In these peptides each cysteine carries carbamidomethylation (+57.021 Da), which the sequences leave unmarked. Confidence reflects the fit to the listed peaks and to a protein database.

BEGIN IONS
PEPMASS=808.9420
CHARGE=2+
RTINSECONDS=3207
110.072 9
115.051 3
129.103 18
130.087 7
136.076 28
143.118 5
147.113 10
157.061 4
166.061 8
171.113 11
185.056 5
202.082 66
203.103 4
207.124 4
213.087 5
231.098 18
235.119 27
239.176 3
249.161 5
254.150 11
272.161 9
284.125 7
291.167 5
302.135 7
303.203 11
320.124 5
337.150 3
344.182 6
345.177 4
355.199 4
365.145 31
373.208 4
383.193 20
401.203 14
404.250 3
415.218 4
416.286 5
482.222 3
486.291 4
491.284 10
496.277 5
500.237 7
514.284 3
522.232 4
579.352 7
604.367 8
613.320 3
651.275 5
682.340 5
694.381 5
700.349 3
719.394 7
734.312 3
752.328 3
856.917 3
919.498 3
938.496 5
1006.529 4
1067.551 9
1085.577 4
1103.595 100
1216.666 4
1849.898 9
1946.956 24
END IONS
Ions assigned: 147.113 y1 | 291.167 y3 | 404.250 y4 | 491.284 y5 | 604.367 y6 | 719.394 y7 | 1103.595 y11 | 171.113 b2 | 272.161 b3 | 401.203 b4 | 514.284 b5 | 129.103 y1-H2O | 130.087 y1-NH3 | 1085.577 y11-H2O | 254.150 b3-H2O | 383.193 b4-H2O | 496.277 b5-H2O | 143.118 a2 | 373.208 a4 | 486.291 a5 | 284.125 int(ATE-H2O) | 302.135 int(ATE) | 344.182 int(TEI) | 345.177 int(SLSG) | 415.218 int(ATEI) | 500.237 int(PSSID) | 613.320 int(PSSIDL)
ID: VATEIPSSIDLSLSGK
Confidence: 0.99
PTMs: none
Formula: C70H121N17O26
Theoretical neutral mass: 1615.8669 Da
Backbone bonds with an ion: 10 of 15
Protein match: ABC transporter permease (TPE_1913, S5ZP39)
Further peaks fit a co-eluting peptide: SNYIPHSAEETKEMLDYIGVK (3+), giving 202.082 b2 | 303.203 y3 | 365.145 b3 | 416.286 y4 | 579.352 y5 | 694.381 y6 | 938.496 y8 | 1067.551 y9 | 1849.898 y16 | 1946.956 y17

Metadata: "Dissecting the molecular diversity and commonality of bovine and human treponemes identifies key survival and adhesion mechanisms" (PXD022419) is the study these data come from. Conditions of this sample: organism: Treponema pedis; material: cell pellet. Proteins were subjected to digestion with trypsin. Instrument of acquisition: Q Exactive.